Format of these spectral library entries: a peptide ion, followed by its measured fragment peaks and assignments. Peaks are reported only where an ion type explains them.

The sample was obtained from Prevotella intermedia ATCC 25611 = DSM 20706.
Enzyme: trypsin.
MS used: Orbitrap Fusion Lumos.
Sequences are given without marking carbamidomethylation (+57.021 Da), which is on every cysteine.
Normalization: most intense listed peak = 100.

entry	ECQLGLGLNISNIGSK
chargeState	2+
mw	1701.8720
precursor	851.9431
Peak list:
101.071 / 20 (imm. Q)
129.102 / 4 (y1-H2O)
147.113 / 6 (y1)
214.155 / 7 (internal-QL-CO)
228.135 / 8 (internal-LN)
234.145 / 9 (y2)
242.150 / 8 (internal-QL)
262.086 / 5 (a2)
272.070 / 47 (b2-H2O)
285.156 / 8 (internal-GLN)
289.097 / 26 (internal-CQ)
290.081 / 34 (b2)
291.167 / 40 (y3)
299.172 / 7 (internal-QLG)
398.241 / 7 (internal-LGLN)
400.130 / 82 (b3-H2O)
402.182 / 6 (internal-CQL)
404.251 / 21 (y4)
418.140 / 35 (b3)
513.214 / 22 (b4-H2O)
518.295 / 22 (y5)
531.225 / 8 (b4)
570.236 / 27 (b5-H2O)
588.246 / 10 (b5)
605.327 / 64 (y6)
683.320 / 5 (b6-H2O)
698.403 / 7 (y14-H2O 2+)
701.330 / 5 (b6)
718.412 / 20 (y7)
740.342 / 6 (b7-H2O)
815.430 / 5 (y8-NH3)
832.455 / 41 (y8)
945.539 / 18 (y9)
985.539 / 7 (y10-NH3)
1002.561 / 100 (y10)
1115.645 / 22 (y11)
1154.656 / 5 (y12-H2O)
1155.645 / 9 (y12-NH3)
1172.667 / 80 (y12)
1285.751 / 23 (y13)
1396.785 / 6 (y14-NH3)
Probability correct: 99%